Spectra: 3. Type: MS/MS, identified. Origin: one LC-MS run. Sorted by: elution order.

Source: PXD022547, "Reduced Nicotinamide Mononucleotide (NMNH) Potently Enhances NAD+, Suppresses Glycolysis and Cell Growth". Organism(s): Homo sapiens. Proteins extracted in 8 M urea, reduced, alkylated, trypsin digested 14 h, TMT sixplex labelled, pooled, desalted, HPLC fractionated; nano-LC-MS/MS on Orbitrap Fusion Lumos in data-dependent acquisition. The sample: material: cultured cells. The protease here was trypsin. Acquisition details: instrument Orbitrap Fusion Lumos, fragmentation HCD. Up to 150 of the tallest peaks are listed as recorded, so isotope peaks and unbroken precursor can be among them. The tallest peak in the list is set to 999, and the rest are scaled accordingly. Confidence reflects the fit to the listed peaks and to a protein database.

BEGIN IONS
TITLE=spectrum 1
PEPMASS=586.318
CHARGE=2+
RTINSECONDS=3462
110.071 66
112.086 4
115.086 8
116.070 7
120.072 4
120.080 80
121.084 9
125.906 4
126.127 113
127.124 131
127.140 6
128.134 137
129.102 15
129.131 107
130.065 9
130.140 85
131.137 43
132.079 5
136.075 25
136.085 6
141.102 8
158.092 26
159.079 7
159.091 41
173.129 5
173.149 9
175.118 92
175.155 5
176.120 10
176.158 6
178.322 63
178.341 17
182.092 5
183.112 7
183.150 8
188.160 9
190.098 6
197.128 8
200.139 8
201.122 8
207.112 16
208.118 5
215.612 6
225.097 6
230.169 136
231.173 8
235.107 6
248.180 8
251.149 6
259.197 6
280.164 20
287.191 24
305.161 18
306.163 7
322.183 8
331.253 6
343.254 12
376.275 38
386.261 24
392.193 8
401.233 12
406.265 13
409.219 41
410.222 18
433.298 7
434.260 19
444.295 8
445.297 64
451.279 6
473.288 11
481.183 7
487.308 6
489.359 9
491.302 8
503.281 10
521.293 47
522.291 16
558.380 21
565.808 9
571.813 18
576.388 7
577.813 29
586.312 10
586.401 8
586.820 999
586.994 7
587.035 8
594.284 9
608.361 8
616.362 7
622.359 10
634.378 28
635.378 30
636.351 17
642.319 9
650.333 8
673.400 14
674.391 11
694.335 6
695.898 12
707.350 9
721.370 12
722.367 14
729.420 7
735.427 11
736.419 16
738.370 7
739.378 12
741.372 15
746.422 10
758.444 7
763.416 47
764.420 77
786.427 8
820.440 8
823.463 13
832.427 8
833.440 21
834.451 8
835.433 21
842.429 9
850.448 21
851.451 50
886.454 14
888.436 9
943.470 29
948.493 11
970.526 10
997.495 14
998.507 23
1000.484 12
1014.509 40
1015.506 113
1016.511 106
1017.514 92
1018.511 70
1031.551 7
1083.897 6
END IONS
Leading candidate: [TMT6plex]-GFSLESFR
Match probability: 99%
Close rivals: none found
Modifications: a TMT 6/10/11-plex tag on the N-terminus | Explained intensity: 33% | Neutral mass: 1170.621 Da
Fragment assignments:
| m/z | ion |
|---|---|
| 128.13 | tag reporter |
| 230.17 | tag ion |
| 127.12 | tag reporter |
| 126.13 | tag reporter |
| 129.13 | tag reporter |
| 175.12 | y1 |
| 130.14 | tag reporter |
| 120.08 | imm(F) |
| 763.42 | b5 |
| 521.29 | b3 |
| 131.14 | tag reporter |
| 409.22 | y3 |
| 577.81 | p-NH3 2+ |
| 634.38 | b4 |
| 158.09 | y1-NH3 |
| 287.19 | b1 |
| 850.45 | b6 |
| 434.26 | b2 |
| 410.22 | y3 isotope |
| 305.16 | y2-NH3 |
| 406.27 | a2 |
| 735.43 | a5 |
| 503.28 | b3-H2O |
| 176.12 | y1 isotope |
| 121.08 | imm(F) isotope |
| 832.43 | b6-H2O |
| 392.19 | y3-NH3 |
| 231.17 | tag ion isotope |
| 322.18 | y2 |
| 306.16 | y2-NH3 isotope |
| 616.36 | b4-H2O |
| 738.37 | y6 |
| 259.20 | a1 |
| 112.09 | imm(R-NH3) |

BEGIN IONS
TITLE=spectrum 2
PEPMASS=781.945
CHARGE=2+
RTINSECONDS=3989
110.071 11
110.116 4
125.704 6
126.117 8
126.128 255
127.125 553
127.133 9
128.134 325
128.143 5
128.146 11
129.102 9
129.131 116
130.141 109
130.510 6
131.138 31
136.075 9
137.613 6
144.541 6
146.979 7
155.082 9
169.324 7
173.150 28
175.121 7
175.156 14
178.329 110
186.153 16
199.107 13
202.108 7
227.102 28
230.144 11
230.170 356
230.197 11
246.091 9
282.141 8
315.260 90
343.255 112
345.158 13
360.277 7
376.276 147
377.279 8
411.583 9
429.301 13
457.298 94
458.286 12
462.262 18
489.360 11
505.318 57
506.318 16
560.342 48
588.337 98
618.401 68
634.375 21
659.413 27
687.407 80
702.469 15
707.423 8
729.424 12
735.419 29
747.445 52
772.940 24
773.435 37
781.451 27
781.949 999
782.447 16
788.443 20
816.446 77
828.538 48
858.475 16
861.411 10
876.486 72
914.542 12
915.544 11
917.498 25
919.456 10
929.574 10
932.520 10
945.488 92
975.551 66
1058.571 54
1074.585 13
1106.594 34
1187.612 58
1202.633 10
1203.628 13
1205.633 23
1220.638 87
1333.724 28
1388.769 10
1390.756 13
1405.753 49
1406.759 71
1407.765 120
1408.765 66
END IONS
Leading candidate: [TMT6plex]-INMVEELEK[TMT6plex]
Match probability: 99%
Close rivals: none found
Modifications: a TMT 6/10/11-plex tag on the N-terminus and a TMT 6/10/11-plex tag on K9 | Explained intensity: 81% | Neutral mass: 1561.875 Da
Fragment assignments:
| m/z | ion |
|---|---|
| 781.95 | p 2+ |
| 127.13 | tag reporter |
| 230.17 | tag ion |
| 128.13 | tag reporter |
| 126.13 | tag reporter |
| 376.28 | y1 |
| 129.13 | tag reporter |
| 343.26 | b1 |
| 130.14 | tag reporter |
| 588.34 | b3 |
| 457.30 | b2 |
| 945.49 | b6 |
| 315.26 | a1 |
| 1220.64 | y8 |
| 687.41 | b4 |
| 816.45 | b5 |
| 876.49 | y5 |
| 618.40 | y3 |
| 975.55 | y6 |
| 1187.61 | b8 |
| 505.32 | y2 |
| 1058.57 | b7 |
| 747.45 | y4 |
| 560.34 | a3 |
| 773.44 | p-NH3 2+ |
| 1106.59 | y7 |
| 131.14 | tag reporter |
| 659.41 | a4 |
| 917.50 | a6 |
| 772.94 | p-H2O 2+ |
| 782.45 | p 2+ isotope |
| 858.48 | y5-H2O |
| 506.32 | y2 isotope |
| 429.30 | a2 |
| 1203.63 | y8-H2O isotope |
| 345.16 | int. NMV |
| 1202.63 | y8-H2O |
| 246.09 | int. NM |
| 127.13 | tag reporter |
| 377.28 | y1 isotope |
| 126.12 | tag reporter |

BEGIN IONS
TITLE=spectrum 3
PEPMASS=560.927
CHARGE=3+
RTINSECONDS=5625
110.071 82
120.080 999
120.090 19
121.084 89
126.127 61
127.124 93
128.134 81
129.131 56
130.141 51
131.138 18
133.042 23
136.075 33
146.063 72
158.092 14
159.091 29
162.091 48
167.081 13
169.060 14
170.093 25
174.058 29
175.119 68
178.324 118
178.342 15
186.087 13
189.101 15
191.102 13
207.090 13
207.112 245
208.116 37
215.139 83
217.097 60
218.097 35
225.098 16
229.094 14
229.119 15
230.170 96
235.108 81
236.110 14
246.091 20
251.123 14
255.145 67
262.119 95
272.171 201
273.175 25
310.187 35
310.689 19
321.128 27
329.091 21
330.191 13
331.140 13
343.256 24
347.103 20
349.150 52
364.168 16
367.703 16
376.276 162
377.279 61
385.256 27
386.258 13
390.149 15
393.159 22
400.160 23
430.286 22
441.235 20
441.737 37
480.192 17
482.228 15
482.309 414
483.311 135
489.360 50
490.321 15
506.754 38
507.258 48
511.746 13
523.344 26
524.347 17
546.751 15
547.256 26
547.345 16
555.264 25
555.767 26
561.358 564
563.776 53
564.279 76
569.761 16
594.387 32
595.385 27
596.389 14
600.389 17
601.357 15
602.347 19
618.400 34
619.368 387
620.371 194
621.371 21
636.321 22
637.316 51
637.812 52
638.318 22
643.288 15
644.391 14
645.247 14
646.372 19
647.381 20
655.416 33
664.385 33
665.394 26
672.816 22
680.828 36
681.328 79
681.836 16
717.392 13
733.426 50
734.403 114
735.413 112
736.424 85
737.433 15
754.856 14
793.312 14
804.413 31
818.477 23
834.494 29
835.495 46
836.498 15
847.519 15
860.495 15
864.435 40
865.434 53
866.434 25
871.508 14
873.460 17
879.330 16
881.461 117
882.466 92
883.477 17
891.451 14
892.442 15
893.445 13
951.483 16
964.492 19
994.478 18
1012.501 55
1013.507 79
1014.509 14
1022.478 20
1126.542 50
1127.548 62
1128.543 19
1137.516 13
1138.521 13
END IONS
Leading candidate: [Acetyl]-MFSFNMFDHPIPR
Match probability: 99%
Close rivals: none found
Modifications: acetylation on the N-terminus | Explained intensity: 61% | Neutral mass: 1679.759 Da
Fragment assignments:
| m/z | ion |
|---|---|
| 120.08 | imm(F) |
| 482.31 | y4 |
| 619.37 | y5 |
| 207.11 | int. FS-CO |
| 272.17 | y2 |
| 620.37 | y5 isotope |
| 483.31 | y4 isotope |
| 881.46 | y7 |
| 734.40 | y6 |
| 262.12 | int. FN |
| 127.12 | tag reporter |
| 882.47 | y7 isotope |
| 121.08 | imm(F) isotope |
| 110.07 | imm(H) |
| 235.11 | int. FS |
| 128.13 | tag reporter |
| 146.06 | a1 |
| 175.12 | y1 |
| 255.15 | y2-NH3 |
| 1127.55 | y9 isotope |
| 126.13 | tag reporter |
| 217.10 | int. FS-H2O |
| 129.13 | tag reporter |
| 1012.50 | y8 |
| 563.78 | y9 2+ |
| 637.81 | y10 2+ isotope |
| 349.15 | int. SFN |
| 130.14 | tag reporter |
| 637.32 | y10 2+ |
| 1126.54 | y9 |
| 507.26 | y8 2+ isotope |
| 864.44 | y7-NH3 |
| 506.75 | y8 2+ |
| 208.12 | int. FS-CO isotope |
| 680.83 | y11 2+ |
| 218.10 | int. NM-CO |
| 310.19 | y5 2+ |
| 174.06 | b1 |
| 385.26 | y3 |
| 321.13 | b2 |
| 555.77 | y9-NH3 2+ isotope |
| 555.26 | y9-NH3 2+ |
| 273.18 | y2 isotope |
| 400.16 | int. FDH |
| 393.16 | int. FNM |
| 638.32 | y10 2+ 2nd isotope |
| 621.37 | y5 2nd isotope |
| 246.09 | int. NM |
| 441.24 | y7 2+ |
| 310.69 | y5 2+ isotope |
| 602.35 | y5-NH3 |
| 1128.54 | y9 2nd isotope |
| 131.14 | tag reporter |
| 883.48 | y7 2nd isotope |
| 480.19 | int. SFNM |
| 367.70 | y6 2+ |
| 390.15 | b3-H2O |
| 158.09 | y1-NH3 |
| 236.11 | int. FS isotope |
| 331.14 | int. SFN-H2O |
| 386.26 | y3 isotope |